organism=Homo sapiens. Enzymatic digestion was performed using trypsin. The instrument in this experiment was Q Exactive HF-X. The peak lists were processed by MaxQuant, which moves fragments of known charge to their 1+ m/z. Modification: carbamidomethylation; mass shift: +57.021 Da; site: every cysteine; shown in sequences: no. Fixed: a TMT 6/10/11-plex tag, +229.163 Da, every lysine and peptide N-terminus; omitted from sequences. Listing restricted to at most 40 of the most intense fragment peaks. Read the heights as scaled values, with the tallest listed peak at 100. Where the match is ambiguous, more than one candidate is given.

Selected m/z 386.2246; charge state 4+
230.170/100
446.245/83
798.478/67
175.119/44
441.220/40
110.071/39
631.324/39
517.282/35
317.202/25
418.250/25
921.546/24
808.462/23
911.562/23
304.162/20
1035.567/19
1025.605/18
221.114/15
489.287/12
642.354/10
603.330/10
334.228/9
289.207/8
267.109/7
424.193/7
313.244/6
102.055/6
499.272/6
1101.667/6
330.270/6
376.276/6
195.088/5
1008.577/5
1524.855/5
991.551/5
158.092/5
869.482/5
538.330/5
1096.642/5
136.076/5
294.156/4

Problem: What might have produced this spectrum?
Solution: SEANIKHER
Confidence in the match: near certain

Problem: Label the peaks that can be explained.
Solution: 175.119 -> y1+, 304.162 -> y2+, 441.220 -> y3+, 221.114 -> y3++, 798.478 -> y4+, 911.562 -> y5+, 1025.605 -> y6+, 1096.642 -> y7+, 317.202 -> b1+, 446.245 -> b2+, 517.282 -> b3+, 631.324 -> b4+, 1101.667 -> b6+, 158.092 -> y1-NH3+, 424.193 -> y3-NH3+, 1008.577 -> y6-NH3+, 499.272 -> b3-H2O+, 289.207 -> a1+, 418.250 -> a2+, 489.287 -> a3+, 603.330 -> a4+, 267.109 -> internal HE, 102.055 -> immonium E, 110.071 -> immonium H, 230.170 -> tag ion

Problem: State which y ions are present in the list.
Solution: y1, y2, y3, y4, y5, y6 and y7.

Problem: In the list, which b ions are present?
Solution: b1, b2, b3, b4 and b6.